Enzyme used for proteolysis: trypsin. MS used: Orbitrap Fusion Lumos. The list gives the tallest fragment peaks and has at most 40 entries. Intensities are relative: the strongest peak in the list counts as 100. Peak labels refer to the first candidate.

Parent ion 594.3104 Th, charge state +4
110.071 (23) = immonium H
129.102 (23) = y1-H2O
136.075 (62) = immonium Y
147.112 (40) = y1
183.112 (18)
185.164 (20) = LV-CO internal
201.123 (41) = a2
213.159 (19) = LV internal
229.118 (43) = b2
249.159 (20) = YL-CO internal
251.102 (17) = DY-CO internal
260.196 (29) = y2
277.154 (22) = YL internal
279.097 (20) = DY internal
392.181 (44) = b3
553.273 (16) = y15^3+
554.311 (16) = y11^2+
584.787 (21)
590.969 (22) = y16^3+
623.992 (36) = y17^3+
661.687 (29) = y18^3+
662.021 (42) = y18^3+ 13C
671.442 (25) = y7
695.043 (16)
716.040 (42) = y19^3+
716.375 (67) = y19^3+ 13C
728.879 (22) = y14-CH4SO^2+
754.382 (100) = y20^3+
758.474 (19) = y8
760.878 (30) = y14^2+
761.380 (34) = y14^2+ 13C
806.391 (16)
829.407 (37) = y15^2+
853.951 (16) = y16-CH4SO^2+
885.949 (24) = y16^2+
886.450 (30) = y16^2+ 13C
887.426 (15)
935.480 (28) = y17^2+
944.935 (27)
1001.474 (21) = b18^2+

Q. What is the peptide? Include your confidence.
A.
1) IDYLVIHHM(ox)EPDHSGGLALLK, probability 99%

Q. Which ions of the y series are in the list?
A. y1, y2, y7, y8, y11, y14, y15, y16, y17, y18, y19 and y20.

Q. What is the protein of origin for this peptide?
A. FprA family A-type flavoprotein (CTM58_06920, A0A2M8TV93), residues 70 to 90; the same sequence is also encoded elsewhere (other genes: 11).

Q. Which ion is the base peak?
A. The ion y20^3+ accounts for m/z 754.382: the last 20 residues (DYLVIHHMEPDHSGGLALLK), charge 3+.

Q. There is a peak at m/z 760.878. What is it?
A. The peak at m/z 760.878 is assigned to y14^2+, which represents the last 14 residues (HMEPDHSGGLALLK), charge 2+.